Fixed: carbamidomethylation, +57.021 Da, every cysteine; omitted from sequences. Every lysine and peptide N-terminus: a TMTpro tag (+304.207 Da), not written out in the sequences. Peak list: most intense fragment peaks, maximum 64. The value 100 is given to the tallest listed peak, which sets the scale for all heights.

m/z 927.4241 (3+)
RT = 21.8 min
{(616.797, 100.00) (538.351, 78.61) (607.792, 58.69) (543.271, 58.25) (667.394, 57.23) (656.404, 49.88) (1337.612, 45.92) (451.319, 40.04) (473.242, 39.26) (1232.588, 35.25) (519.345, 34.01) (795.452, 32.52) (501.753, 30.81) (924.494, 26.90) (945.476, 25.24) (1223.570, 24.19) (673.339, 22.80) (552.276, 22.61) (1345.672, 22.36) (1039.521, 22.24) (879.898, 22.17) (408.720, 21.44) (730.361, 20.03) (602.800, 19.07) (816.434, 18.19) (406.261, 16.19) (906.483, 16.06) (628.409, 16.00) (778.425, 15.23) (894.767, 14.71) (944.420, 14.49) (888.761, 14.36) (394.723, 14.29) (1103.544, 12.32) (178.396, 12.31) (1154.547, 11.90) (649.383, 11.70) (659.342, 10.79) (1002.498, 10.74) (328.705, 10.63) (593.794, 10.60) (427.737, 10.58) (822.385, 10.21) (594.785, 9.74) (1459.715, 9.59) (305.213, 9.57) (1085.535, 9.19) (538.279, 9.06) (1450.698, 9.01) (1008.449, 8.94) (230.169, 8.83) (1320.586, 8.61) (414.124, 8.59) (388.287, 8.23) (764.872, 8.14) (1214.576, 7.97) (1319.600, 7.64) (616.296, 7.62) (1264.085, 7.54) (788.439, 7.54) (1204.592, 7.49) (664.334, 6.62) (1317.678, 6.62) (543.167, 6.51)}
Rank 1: TLHCEGTEINS(+79.97)DDEQESK
ID confidence: almost certain
Modified residues: phosphorylation on S11
Molecular formula: C98[13C]14H181N26[15N]4O47PS
Monoisotopic mass: 2779.2505 Da
Matched intensity: 87%
From protein: Condensin complex subunit 3 (NCAPG, Q9BPX3)
Position in protein: 664-681
Residues the ladder does not order: none
Assignments: cleaved tag = 305.21, b3(2+) = 328.71, b1 = 406.26, b4(2+) = 408.72, y1 = 451.32, b5(2+) = 473.24, b6(2+) = 501.75, b2 = 519.35, y2 = 538.35, b7-18(2+) = 543.27, b7(2+) = 552.28, b8-18(2+) = 607.79, b8(2+) = 616.80, a3 = 628.41, y3-18 = 649.38, b3 = 656.40, b9-18(2+) = 664.33, y3 = 667.39, b9(2+) = 673.34, b10(2+) = 730.36, b11-98(2+) = 764.87, y4-17 = 778.43, a4 = 788.44, y4 = 795.45, b4 = 816.43, b12-98(2+) = 822.39, b13-98(2+) = 879.90, precursor-98(3+) = 894.77, y5-18 = 906.48, y5 = 924.49, b14-98(2+) = 944.42, b5 = 945.48, b6 = 1002.50, b15-98(2+) = 1008.45, y6 = 1039.52, b7-18 = 1085.54, b7 = 1103.54, y7 = 1154.55, a8 = 1204.59, b8-18 = 1214.58, y8-98 = 1223.57, b8 = 1232.59, a9 = 1317.68, y9-98 = 1337.61, b9 = 1345.67, y10-98 = 1450.70, b10 = 1459.72

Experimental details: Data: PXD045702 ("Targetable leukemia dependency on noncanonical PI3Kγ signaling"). Sample origin: Homo sapiens. Digest: trypsin. Spectra were recorded on Orbitrap Fusion Lumos using HCD fragmentation.